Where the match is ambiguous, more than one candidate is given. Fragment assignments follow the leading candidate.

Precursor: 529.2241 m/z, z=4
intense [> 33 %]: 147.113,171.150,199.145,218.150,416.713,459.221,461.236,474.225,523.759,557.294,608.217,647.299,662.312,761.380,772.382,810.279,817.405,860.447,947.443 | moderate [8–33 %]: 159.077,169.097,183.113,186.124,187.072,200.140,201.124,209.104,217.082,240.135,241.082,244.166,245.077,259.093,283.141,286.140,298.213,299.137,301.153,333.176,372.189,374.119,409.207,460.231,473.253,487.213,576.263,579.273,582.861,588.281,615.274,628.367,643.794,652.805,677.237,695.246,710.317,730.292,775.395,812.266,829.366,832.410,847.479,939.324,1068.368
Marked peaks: 147.11: y1 | 218.15: y2 | 333.18: y3 | 461.24: y5 | 576.26: y6 | 647.30: y7 | 775.40: y8 | 832.41: y9 | 416.71: y9²⁺ | 947.44: y10 | 474.23: y10²⁺ | 523.76: y11²⁺ | 588.28: y12²⁺ | 652.81: y13²⁺ | 710.32: y14²⁺ | 186.12: b2 | 459.22: b5 | 608.22: b6 | 695.25: b7 | 810.28: b8 | 939.32: b9 | 1068.37: b10 | 200.14: y2-H2O | 201.12: y2-NH3 | 579.27: y12-H2O²⁺ | 643.79: y13-H2O²⁺ | 169.10: b2-NH3 | 677.24: b7-H2O | 159.08: internal GT | 187.07: internal AD | 217.08: internal DE-CO | 241.08: internal EE-H2O | 245.08: internal DE | 259.09: internal EE | 301.15: internal DGK | 372.19: internal DGKA | 374.12: internal DEE
Proposed peptide: KGTGDC(mmts)SDEEVDGKADGADAK, high
Elemental formula: C81H132N24O38S2
Intensity explained: 63%
Protein match: Myosin-9 (Myh9, Q8VDD5)
Taxon: Mus musculus
Precursor neutral mass: 2112.867 Da
Order not fixed by the main ion series: K1-G2, T3-D5, G17-A18

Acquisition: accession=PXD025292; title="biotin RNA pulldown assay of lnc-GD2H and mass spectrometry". Organism(s): Mus musculus. The study asks which proteins bind the long non-coding RNA lnc-GD2H in mouse C2C12 myoblasts. Biotinylated lnc-GD2H RNA made by in vitro transcription was incubated with C2C12 protein extract and pulled down with streptavidin beads. A gel band differing from the antisense control was excised for MS identification. Sample conditions: strain: C2C12; material: myoblast cell protein extract; treatment: biotinylated lnc-GD2H RNA pulldown; extract: streptavidin RNA pulldown, excised gel band. Digested with trypsin. Data were collected on Q Exactive.